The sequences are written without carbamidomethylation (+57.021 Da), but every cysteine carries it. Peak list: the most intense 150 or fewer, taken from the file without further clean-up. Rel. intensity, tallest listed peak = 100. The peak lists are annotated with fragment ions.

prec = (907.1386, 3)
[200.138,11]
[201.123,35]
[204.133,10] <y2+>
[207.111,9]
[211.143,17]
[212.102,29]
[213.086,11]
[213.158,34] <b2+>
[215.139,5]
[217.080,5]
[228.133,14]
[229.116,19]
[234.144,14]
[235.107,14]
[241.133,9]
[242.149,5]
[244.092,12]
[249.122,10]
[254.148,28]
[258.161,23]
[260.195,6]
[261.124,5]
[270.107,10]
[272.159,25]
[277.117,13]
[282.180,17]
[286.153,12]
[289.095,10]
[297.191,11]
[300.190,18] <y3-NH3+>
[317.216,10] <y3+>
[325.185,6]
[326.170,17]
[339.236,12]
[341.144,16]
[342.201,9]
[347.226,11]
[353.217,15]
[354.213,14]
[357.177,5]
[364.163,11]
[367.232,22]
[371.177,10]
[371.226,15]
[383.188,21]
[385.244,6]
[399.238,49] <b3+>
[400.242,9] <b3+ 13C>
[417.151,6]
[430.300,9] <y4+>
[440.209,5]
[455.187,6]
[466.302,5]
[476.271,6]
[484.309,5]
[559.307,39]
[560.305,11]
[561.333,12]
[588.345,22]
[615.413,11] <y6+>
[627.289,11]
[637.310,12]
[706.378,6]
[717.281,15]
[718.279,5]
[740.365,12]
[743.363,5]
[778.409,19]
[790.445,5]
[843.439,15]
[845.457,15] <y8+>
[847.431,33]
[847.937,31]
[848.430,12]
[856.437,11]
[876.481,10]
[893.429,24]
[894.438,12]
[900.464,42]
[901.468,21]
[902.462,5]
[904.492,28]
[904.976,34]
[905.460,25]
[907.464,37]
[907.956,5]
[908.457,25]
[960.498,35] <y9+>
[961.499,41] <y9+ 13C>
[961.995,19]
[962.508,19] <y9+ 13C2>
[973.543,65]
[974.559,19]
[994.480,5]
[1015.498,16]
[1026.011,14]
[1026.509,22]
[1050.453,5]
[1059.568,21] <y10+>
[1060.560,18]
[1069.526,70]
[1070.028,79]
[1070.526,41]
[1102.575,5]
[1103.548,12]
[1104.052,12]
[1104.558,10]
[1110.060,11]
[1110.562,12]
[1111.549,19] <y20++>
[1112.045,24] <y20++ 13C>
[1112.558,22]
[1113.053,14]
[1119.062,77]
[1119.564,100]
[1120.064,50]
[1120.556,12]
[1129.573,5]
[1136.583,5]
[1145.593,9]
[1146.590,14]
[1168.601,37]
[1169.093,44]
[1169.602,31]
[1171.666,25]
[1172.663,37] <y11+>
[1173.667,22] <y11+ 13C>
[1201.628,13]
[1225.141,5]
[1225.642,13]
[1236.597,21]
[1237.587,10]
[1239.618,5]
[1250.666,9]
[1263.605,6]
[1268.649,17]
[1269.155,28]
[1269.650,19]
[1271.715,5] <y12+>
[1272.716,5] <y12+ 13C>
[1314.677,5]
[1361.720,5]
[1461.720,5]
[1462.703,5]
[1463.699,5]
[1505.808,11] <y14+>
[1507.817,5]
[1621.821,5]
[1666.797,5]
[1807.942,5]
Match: LVWVPNENFDSFVLVDDDGKLLGK
Confidence: 0.99
Formula: C126H191N29O38 | Calculated monoisotopic mass: 2718.3905 Da | Precursor mass error: +1.3 ppm | Explained intensity: 15% | Backbone bonds with an ion: 13 of 23 | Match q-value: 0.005 | Organism: Phaeodactylum tricornutum

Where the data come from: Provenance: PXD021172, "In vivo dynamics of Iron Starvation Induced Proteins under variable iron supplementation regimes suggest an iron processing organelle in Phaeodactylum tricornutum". Sample: Phaeodactylum tricornutum. The digesting enzyme was trypsin. The mass spectrometer used for acquisition was Q Exactive Plus.